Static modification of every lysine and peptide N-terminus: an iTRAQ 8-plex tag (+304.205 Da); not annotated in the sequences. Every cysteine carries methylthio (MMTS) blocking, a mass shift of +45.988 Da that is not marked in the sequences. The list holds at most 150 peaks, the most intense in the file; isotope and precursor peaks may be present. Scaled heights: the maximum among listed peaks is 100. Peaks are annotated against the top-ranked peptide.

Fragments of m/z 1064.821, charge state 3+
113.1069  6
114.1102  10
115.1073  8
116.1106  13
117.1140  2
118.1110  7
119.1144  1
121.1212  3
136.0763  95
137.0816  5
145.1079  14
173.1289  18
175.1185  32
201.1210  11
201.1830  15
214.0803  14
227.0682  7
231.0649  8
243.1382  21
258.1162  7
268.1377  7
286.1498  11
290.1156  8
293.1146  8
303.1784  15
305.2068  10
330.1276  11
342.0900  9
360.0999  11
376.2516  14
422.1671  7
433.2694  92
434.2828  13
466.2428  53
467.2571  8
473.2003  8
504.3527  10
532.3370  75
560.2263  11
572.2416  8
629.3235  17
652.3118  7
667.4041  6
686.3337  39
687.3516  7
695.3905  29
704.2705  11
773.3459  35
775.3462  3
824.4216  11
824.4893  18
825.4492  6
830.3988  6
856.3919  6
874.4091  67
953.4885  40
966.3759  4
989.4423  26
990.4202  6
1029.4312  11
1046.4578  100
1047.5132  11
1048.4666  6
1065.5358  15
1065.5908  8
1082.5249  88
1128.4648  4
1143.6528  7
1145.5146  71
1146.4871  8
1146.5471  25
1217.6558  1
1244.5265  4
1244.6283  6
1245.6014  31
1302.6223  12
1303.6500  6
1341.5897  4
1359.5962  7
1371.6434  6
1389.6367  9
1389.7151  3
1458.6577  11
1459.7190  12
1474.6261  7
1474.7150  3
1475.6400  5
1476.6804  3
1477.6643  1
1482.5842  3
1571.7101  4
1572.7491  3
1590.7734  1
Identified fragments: 113.1069 tag reporter | 114.1102 tag reporter | 115.1073 tag reporter | 116.1106 tag reporter | 117.1140 tag reporter | 118.1110 tag reporter | 119.1144 tag reporter | 121.1212 tag reporter | 136.0763 imm(Y) | 137.0816 imm(Y) iso1 | 173.1289 int SL-CO | 175.1185 y1 | 201.1210 int SL | 286.1498 y2-NH3 | 293.1146 int YE | 303.1784 y2 | 330.1276 int DDV | 433.2694 b1 | 466.2428 y3 | 504.3527 a2 | 532.3370 b2 | 667.4041 a3 | 686.3337 y5 | 695.3905 b3 | 773.3459 y6 | 856.3919 y7-H2O | 874.4091 y7 | 953.4885 b5 | 989.4423 y8 | 1029.4312 y9-NH3 | 1046.4578 y9 | 1082.5249 b6 | 1145.5146 y10 | 1245.6014 b7 | 1302.6223 b8 | 1341.5897 y12-H2O | 1359.5962 y12 | 1371.6434 b9-H2O | 1389.6367 b9 | 1458.6577 b10-H2O | 1474.6261 y13 | 1475.6400 y13 iso1 | 1476.6804 b10 | 1572.7491 b11-NH3
ID: QVYEEEYGSSLEDDVVGDTSGYYQR
Reliability: 0.99
Calculated monoisotopic mass: 3191.4362 Da
Backbone bonds with an ion: 20 of 24
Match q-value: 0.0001
Protein: Annexin A5 (ANXA5, P08758)
Location: 127-151
Neutral mass: 3191.441 Da
Stretches of unproven order: L11-E12, D14-V15, G21-Y22

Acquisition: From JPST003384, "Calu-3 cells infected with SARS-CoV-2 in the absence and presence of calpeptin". Material from Homo sapiens was analysed. The sample: strain: Calu-3; material: cells. Enzyme: trypsin. Spectrometer: TripleTOF 5600.